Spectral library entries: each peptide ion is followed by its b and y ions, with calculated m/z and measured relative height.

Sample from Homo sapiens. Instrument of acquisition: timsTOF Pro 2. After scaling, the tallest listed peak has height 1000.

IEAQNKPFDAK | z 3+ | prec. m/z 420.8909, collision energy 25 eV
218.1499[190] <y(2)>
243.1339[282] <b(2)>
314.1711[210] <b(3)>
333.1768[167] <y(3)>
442.2296[85] <b(4)>
474.2509[289] <y(8)^2>
480.2453[193] <y(4)>
509.7694[433] <y(9)^2>
556.2725[121] <b(5)>
574.2908[1000] <y(10)^2>
577.2980[931] <y(5)>
684.3675[72] <b(6)>
705.3930[216] <y(6)>
819.4359[417] <y(7)>
947.4945[216] <y(8)>

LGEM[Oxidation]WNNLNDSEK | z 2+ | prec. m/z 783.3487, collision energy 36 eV
363.1874[892] <y(3)>
447.1908[735] <b(4)>
592.2573[807] <y(5)>
633.2701[855] <b(5)>
705.3414[313] <y(6)>
747.3130[1000] <b(6)>
819.3843[518] <y(7)>
933.4272[759] <y(8)>
974.4400[289] <b(8)>
1119.5065[133] <y(9)>
1203.5099[169] <b(10)>
1266.5419[120] <y(10)>
1452.6060[289] <y(12)>

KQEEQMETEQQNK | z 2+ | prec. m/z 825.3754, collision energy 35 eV
386.2034[1000] <b(3)>
646.3155[271] <y(5)>
876.4058[458] <y(7)>
1007.4462[917] <y(8)>
1135.5048[938] <y(9)>
1261.5365[792] <b(10)>
1393.5900[250] <y(11)>

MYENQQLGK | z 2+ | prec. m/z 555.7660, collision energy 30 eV
295.1111[465] <b(2)>
445.2769[1000] <y(4)>
666.2552[802] <b(5)>
687.3784[779] <y(6)>
816.4210[558] <y(7)>
979.4843[663] <y(8)>

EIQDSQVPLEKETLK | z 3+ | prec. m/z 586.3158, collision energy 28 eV
243.1339[229] <b(2)>
309.6947[254] <y(5)^2>
479.2844[726] <y(8)^2>
486.2195[114] <b(4)>
490.2871[74] <y(4)>
528.8186[223] <y(9)^2>
573.2515[191] <b(5)>
592.8479[171] <y(10)^2>
618.3821[223] <y(5)>
636.3639[531] <y(11)^2>
693.8774[1000] <y(12)^2>
701.3101[71] <b(6)>
747.4247[29] <y(6)>
749.3752[163] <b(13)^2>
757.9067[917] <y(13)^2>
800.3785[140] <b(7)>
814.4487[169] <y(14)^2>
860.5088[194] <y(7)>
897.4312[106] <b(8)>
957.5615[451] <y(8)>
1056.6299[126] <y(9)>
1139.5579[31] <b(10)>